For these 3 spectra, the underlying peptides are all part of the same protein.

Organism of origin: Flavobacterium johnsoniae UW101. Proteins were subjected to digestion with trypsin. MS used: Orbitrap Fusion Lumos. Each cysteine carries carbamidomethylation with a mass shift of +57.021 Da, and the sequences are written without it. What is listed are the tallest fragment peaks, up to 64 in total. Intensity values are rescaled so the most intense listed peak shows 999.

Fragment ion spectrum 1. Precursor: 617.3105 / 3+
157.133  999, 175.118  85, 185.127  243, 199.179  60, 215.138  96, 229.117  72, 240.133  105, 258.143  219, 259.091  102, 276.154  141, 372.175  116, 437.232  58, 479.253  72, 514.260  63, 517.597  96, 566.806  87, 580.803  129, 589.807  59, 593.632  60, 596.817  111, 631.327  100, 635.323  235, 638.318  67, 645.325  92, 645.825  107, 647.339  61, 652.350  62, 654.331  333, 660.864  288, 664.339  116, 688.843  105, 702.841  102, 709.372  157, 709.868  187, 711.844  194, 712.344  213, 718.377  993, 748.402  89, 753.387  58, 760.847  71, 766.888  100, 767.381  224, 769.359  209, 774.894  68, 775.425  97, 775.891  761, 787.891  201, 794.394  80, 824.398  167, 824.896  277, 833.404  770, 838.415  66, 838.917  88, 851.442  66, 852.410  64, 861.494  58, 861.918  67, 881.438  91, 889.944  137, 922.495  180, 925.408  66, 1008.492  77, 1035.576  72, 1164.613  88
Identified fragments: 276.15 [y2], 775.43 [y6], 922.50 [y7], 1035.58 [y8], 1164.61 [y9], 660.86 [y10++], 718.38 [y11++], 775.89 [y12++], 517.60 [y12+++], 833.40 [y13++], 889.94 [y14++], 593.63 [y14+++], 185.13 [b2], 787.89 [b13++], 852.41 [b14++], 258.14 [y2-H2O], 652.35 [y10-NH3++], 709.37 [y11-H2O++], 709.87 [y11-NH3++], 766.89 [y12-H2O++], 767.38 [y12-NH3++], 824.40 [y13-H2O++], 824.90 [y13-NH3++], 881.44 [y14-NH3++], 157.13 [a2], 229.12 [int(LD)], 259.09 [int(EE)], 372.18 [int(LEE)], 514.26 [int(DREI)]
Likeliest peptide: ALDN[Deamidated]DREIFTRLEEK
Probability: 99%
Next best: nothing close

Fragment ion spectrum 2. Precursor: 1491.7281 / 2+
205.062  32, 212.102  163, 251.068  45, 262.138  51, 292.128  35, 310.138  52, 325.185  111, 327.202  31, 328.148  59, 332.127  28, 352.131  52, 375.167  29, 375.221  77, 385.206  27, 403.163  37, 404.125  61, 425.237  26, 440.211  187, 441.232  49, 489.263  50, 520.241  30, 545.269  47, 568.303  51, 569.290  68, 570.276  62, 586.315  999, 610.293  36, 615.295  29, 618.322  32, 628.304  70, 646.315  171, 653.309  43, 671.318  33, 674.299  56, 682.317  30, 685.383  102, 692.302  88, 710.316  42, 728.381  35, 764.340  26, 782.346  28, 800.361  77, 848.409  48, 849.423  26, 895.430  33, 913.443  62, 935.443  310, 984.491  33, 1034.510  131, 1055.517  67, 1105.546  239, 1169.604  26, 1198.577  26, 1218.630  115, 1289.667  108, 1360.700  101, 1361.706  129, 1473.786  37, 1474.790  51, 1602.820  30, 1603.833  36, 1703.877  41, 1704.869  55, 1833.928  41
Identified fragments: 262.14 [y2], 375.22 [y3], 489.26 [y4], 586.32 [y5], 685.38 [y6], 848.41 [y7], 935.44 [y8], 1034.51 [y9], 1105.55 [y10], 1218.63 [y11], 1289.67 [y12], 1360.70 [y13], 1473.79 [y14], 1602.82 [y15], 1703.88 [y16], 710.32 [b7], 568.30 [y5-H2O], 569.29 [y5-NH3], 545.27 [b6-H2O], 646.32 [b7-CH4SO], 692.30 [b7-H2O], 682.32 [a7], 205.06 [int(GM[Oxidation])], 212.10 [int(PN)], 251.07 [int(SM[Dioxidation])], 292.13 [int(SFG)], 310.14 [int(PTE-H2O)], 325.19 [int(PNI)], 327.20 [int(AALA)], 328.15 [int(PTE)], 352.13 [int(FGM[Oxidation])], 385.21 [int(EIAA)], 403.16 [int(GM[Oxidation]PT)], 440.21 [int(PNID)], 441.23 [int(PTEL)], 570.28 [int(PTELE)], 671.32 [int(PTELET)], 1361.71 [y13 isotope], 1474.79 [y14 isotope], 1603.83 [y15 isotope], 1704.87 [y16 isotope]
Likeliest peptide: LGTSFGM[Oxidation]PTELETEIAALAVSM[Dioxidation]VPNIDK
Probability: 90%
Next best: nothing close

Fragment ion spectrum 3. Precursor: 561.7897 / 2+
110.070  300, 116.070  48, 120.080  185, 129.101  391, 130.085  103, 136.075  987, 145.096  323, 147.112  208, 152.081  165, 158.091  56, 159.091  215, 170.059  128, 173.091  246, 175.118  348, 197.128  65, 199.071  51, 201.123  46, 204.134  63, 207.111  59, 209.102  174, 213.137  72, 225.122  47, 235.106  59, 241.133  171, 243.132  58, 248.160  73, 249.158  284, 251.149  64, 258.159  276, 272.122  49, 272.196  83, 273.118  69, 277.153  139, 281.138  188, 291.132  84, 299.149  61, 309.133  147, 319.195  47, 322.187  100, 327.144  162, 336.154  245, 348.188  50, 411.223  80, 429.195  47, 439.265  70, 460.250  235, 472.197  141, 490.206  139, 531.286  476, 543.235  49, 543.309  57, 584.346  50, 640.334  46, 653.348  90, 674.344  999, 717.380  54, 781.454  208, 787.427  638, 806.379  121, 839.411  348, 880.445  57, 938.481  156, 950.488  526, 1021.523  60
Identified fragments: 175.12 [y1], 460.25 [y4], 531.29 [y5], 674.34 [y6], 787.43 [y7], 950.49 [y8], 1021.52 [y9], 173.09 [b2], 336.15 [b3], 158.09 [y1-NH3], 273.12 [y2-NH3], 145.10 [a2], 207.11 [int(AY-CO)], 235.11 [int(AY)], 249.16 [int(YL-CO)], 272.12 [int(E[Methyl]AG)], 277.15 [int(YL)], 348.19 [int(AYL)], 136.08 [immonium Y]
Likeliest peptide: TAYLE[Methyl]AGIDR
Probability: 90%
Next best: nothing close

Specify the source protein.
Glutamate-1-semialdehyde 2,1-aminomutase (hemL, A5FIM3).

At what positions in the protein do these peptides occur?
LGTSFGMPTELETEIAALAVSMVPNIDK (83-110), ALDNDREIFTRLEEK (316-330), TAYLEAGIDR (331-340).

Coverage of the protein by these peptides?
Coverage: 53 of 428 residues, 12%.